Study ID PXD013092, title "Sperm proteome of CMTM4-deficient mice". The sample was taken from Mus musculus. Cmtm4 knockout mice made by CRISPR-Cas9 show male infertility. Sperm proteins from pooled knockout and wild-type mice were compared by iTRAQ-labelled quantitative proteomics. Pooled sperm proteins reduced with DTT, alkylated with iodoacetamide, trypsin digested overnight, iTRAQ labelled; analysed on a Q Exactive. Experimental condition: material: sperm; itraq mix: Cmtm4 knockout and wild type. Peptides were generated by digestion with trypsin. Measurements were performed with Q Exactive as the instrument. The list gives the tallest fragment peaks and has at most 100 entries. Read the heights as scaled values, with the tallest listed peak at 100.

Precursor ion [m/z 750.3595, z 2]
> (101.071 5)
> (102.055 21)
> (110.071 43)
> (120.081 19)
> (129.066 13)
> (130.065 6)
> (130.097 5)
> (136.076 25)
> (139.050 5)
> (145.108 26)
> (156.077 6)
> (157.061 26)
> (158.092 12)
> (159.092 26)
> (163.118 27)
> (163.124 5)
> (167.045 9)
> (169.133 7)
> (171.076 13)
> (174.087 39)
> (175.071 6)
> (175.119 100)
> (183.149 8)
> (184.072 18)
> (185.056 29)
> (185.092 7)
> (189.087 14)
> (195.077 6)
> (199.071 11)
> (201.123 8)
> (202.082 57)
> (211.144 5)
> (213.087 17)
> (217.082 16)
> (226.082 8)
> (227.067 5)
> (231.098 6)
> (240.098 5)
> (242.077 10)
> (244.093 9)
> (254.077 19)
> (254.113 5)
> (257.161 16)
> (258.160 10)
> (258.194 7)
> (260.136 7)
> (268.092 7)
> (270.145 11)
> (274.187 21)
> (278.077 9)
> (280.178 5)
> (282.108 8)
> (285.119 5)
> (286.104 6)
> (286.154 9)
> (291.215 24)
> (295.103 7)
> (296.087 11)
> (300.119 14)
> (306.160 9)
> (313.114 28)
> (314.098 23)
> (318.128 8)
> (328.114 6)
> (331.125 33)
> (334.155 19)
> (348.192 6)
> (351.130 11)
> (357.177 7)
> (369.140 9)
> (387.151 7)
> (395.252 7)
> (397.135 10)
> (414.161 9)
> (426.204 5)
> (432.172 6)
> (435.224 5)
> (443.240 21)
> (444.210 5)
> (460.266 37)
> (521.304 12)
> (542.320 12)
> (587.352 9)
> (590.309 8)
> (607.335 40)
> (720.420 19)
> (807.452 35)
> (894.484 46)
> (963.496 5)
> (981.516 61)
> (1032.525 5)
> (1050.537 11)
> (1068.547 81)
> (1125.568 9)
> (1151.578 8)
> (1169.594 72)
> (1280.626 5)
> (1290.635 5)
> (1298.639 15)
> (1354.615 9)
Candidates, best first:
#1 NSETSSSSLFWVR (confident, 99%)
Modifications: none
Chemical formula: C65H98N18O23
Theoretical neutral mass: 1498.7052 Da
Bonds covered: 11 of 12
Observed mass: 1498.704 Da
Residues whose order the peaks leave open: N1-S2
What each peak is: 175.119 y1 +R; 274.187 y2 +V; 460.266 y3 +W; 607.335 y4 +F; 720.420 y5 +L; 807.452 y6 +S; 894.484 y7 +S; 981.516 y8 +S; 1068.547 y9 +S; 1169.594 y10 +T; 1298.639 y11 +E; 202.082 b2 +NS; 331.125 b3 +E; 432.172 b4 +T; 158.092 y1-NH3; 257.161 y2-NH3; 443.240 y3-NH3; 590.309 y4-NH3; 963.496 y8-H2O; 1050.537 y9-H2O; 1151.578 y10-H2O; 1280.626 y11-H2O; 184.072 b2-H2O; 185.056 b2-NH3; 313.114 b3-H2O; 314.098 b3-NH3; 414.161 b4-H2O; 174.087 a2; 157.061 SS-H2O internal; 171.076 TS-H2O internal; 175.071 SS internal; 189.087 TS internal; 199.071 SE-H2O internal; 201.123 SL internal; 213.087 ET-H2O internal; 217.082 SE internal; 231.098 ET internal; 258.160 WV-CO internal; 286.154 WV internal; 300.119 SET-H2O internal; 306.160 FW-CO internal; 318.128 SET internal; 334.155 FW internal; 348.192 SLF internal; 435.224 SSLF internal; 102.055 imm. E; 120.081 imm. F; 159.092 imm. W